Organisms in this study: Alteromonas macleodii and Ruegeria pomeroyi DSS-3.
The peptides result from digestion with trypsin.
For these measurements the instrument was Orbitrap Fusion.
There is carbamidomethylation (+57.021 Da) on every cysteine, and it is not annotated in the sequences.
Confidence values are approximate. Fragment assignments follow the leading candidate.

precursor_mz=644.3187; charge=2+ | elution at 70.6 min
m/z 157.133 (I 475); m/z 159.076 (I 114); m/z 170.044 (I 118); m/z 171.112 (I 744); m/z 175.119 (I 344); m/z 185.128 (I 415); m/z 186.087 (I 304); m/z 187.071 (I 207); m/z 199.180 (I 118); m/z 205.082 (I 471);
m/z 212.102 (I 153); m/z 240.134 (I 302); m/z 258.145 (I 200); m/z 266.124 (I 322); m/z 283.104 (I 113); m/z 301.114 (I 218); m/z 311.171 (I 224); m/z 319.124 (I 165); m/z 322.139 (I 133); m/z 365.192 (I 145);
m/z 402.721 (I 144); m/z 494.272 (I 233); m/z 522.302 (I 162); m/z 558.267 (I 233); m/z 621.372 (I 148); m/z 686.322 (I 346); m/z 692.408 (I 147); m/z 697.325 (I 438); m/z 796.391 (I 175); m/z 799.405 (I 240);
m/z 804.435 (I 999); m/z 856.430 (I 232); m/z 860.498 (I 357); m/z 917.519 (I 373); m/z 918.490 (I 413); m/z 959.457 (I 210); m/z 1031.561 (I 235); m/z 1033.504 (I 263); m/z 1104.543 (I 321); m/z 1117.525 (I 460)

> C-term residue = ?
The residue is glutamate (E).

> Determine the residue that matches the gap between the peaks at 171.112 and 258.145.
The separation is 87.033, consistent with serine (S) at residue mass 87.032.

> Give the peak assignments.
b2+ = 171.11 | y2-H2O+ = 187.07 | y2+ = 205.08 | b3-H2O+ = 240.13 | b3+ = 258.15 | y4-H2O+ = 301.11 | b4-H2O+ = 311.17 | y4+ = 319.12 | int(SAY) = 322.14 | int(VHQ) = 365.19 | y7+ = 697.33 | y8+ = 796.39 | b8+ = 856.43 | y9+ = 959.46 | y11+ = 1117.53

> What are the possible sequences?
{"AVSAYVHQLGGGE": 0.99}
Another precursor seems to contribute: ALADNPNVTFAR (2+), giving y1+ = 175.12 | b2+ = 185.13 | y4+ = 494.27 | y7+ = 804.44 | y9+ = 1033.50 | y10+ = 1104.54